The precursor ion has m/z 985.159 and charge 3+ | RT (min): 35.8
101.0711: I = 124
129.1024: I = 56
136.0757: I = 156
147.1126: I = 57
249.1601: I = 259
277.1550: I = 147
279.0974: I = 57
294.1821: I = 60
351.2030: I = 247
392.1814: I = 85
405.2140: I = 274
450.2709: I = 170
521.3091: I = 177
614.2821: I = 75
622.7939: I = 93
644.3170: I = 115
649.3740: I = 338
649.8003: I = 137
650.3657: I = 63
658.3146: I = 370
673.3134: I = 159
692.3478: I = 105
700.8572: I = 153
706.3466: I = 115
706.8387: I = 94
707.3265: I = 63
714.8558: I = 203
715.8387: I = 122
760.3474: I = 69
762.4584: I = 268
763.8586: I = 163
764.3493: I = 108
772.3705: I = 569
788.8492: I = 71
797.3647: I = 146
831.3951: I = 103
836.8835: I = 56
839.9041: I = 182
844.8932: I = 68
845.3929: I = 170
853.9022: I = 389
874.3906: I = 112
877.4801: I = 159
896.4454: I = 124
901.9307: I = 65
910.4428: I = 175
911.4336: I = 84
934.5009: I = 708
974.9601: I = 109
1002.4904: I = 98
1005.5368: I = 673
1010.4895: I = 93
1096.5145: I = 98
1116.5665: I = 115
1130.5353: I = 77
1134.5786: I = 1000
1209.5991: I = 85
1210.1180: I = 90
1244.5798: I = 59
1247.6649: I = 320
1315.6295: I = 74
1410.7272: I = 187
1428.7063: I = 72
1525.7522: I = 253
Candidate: IYQMHSNKQNAIDYIEAGDIGAAVGFK (0.99)
PTMs: none
Elemental formula: C131H201N35O41S
Calculated mass: 2952.4440 Da
Share of listed intensity explained: 85%
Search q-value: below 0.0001
Species: Cellulophaga lytica
Residues whose order the peaks leave open: I1-Y2, G21-A22
Peak annotations:
y12	1134.5786
y10	934.5009
y11	1005.5368
b13++	772.3705
b14++	853.9022
b11++	658.3146
y7	649.3740
y13	1247.6649
b3	405.2140
y8	762.4584
a2	249.1601
y15	1525.7522
y3	351.2030
b12++	714.8558
y14	1410.7272
y5	521.3091
b15++	910.4428
b14-NH3++	845.3929
y4	450.2709
b13-NH3++	763.8586
b5	673.3134
y9	877.4801
imm. Y	136.0757
b2	277.1550
b11-NH3++	649.8003
imm. Q	101.0711
y12-H2O	1116.5665
b12-NH3++	706.3466
b7	874.3906
b16++	974.9601
b19++	1096.5145
b8	1002.4904
b17++	1010.4895
b10++	622.7939
int IDY	392.1814
y23++	1209.5991
b9	1130.5353
b10-NH3++	614.2821
b11	1315.6295
b12	1428.7063
b6	760.3474
b14-H2O++	844.8932
b15-NH3++	901.9307
y2	294.1821
b10	1244.5798
int DY	279.0974
y1	147.1126
y1-H2O	129.1024

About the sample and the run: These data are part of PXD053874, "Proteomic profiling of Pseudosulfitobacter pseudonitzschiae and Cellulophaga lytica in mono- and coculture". The study's record names Cellulophaga lytica and Pseudosulfitobacter pseudonitzschiae. Recorded for this sample: material: cells from agar colonies; medium: RMAR agar (1.2% agar). Proteolytic enzyme: trypsin. Fragmentation was carried out by HCD, with Orbitrap Exploris 480 as the instrument.